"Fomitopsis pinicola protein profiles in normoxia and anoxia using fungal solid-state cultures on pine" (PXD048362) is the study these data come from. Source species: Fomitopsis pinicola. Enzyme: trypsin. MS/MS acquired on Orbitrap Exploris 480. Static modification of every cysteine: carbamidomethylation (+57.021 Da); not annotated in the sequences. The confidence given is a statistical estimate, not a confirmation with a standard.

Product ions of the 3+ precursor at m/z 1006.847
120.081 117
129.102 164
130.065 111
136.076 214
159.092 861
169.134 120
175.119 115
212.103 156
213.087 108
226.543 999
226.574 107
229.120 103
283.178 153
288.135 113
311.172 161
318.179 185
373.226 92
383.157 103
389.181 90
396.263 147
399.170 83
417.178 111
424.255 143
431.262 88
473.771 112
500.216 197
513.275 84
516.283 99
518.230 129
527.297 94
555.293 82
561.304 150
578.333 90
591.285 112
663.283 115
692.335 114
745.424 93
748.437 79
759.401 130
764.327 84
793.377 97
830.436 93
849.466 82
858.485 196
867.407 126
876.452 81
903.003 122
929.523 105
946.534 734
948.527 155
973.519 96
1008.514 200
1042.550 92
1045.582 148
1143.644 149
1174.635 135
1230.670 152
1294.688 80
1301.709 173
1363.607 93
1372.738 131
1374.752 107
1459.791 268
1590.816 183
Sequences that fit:
- (ac)-STWTYTFNTAPFKGTVEVPTGLFINGK 0.90
Modified residues: acetylation on the N-terminus
Molecular formula: C142H208N32O41
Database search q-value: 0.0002
Protein: Aldehyde dehydrogenase domain-containing protein (FOMPIDRAFT_1131909, S8DX43)
Location: 2-28
Peak assignments: imm F = 120.081, y1-H2O = 129.102, imm Y = 136.076, imm W = 159.092, b2-H2O = 213.087, int VE = 229.120, int TW = 288.135, y3 = 318.179, int PFK = 373.226, a3 = 389.181, b3-H2O = 399.170, b3 = 417.178, y4 = 431.262, y9 2+ = 473.771, b4-H2O = 500.216, int PTGLF = 516.283, b4 = 518.230, y5-NH3 = 561.304, y5 = 578.333, b5-H2O = 663.283, y7 = 748.437, b6-H2O = 764.327, y8 = 849.466, y9-NH3 = 929.523, y9 = 946.534, y20 2+ = 1045.582, y11 = 1174.635, y13 = 1374.752